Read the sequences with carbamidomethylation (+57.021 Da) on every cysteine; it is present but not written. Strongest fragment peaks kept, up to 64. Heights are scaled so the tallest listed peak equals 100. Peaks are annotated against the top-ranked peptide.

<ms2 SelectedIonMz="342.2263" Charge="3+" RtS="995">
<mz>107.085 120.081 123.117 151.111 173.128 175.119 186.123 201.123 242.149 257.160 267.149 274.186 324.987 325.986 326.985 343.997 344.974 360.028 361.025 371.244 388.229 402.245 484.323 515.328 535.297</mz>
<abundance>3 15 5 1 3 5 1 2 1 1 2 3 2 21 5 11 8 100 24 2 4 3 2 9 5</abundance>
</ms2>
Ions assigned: 175.12 is y1; 274.19 is y2; 484.32 is y4; 186.12 is b2; 371.24 is b4; 257.16 is y2-NH3
First choice: KGGKGLLPVR (prob. 90%)
Mods: none | Elemental formula: C46H85N15O11 | Calculated mass: 1023.6553 Da | Error: +1.7 ppm | Backbone bonds with an ion: 5 of 9 | Measured neutral mass: 1023.657 Da | Residues the ladder does not order: K1-G2, G3-K4, G5-L6, L7-P8

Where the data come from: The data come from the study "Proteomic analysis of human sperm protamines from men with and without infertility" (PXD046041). Origin (species): Homo sapiens. Enzymatic digestion was performed using trypsin. The spectra were recorded on Orbitrap Fusion Lumos.